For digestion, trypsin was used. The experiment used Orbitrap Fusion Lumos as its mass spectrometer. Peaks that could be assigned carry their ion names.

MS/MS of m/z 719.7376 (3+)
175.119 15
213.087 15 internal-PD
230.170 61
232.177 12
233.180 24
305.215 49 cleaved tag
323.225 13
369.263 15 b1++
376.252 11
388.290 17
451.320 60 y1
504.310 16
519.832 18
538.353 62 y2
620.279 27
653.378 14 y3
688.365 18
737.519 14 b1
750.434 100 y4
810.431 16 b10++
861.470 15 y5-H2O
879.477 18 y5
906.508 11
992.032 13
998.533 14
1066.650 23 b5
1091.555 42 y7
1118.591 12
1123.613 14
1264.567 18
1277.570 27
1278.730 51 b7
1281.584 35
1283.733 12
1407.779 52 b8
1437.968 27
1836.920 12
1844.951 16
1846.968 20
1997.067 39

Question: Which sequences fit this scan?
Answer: (tmtpro)-K(tmtpro)QGGSPDEPDSK(tmtpro) (prob. 0.99)

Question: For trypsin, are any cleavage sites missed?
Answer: 1 altogether: after K1.

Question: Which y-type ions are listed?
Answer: y1, y2, y3, y4, y5 and y7.